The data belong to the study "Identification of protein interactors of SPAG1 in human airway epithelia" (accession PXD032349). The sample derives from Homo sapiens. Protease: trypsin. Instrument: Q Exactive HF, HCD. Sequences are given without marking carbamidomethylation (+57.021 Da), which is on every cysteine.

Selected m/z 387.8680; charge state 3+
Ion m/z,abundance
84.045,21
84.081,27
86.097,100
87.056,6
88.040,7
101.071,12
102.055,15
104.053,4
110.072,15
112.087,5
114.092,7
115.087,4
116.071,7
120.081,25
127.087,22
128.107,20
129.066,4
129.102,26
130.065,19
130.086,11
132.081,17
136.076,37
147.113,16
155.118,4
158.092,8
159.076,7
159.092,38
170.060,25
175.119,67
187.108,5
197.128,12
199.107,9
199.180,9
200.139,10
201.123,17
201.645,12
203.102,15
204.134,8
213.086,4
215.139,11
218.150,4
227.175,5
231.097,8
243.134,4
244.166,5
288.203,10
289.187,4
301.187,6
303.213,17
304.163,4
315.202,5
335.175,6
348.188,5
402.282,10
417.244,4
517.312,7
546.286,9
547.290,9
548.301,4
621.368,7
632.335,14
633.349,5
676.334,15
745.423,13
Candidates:
* WTELDDVKR, 99%
Formula: C51H80N14O17
Monoisotopic mass: 1160.5826 Da
Error: -0.4 ppm
Matched intensity: 42%
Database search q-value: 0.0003
Taxon: Homo sapiens
Precursor neutral mass: 1160.582 Da
Order not fixed by the main ion series: W1-E3
Peak identities: 86.097 (Imm-L/I) | 175.119 (y1) | 159.092 (Imm-W) | 84.081 (Imm-K-NH3) | 84.045 (Imm-E-H2O) | 303.213 (y2) | 102.055 (Imm-E) | 632.335 (y5) | 745.423 (y6) | 201.645 (y3^2) | 402.282 (y3) | 158.092 (y1-NH3) | 88.040 (Imm-D) | 517.312 (y4) | 112.087 (Imm-R-NH3)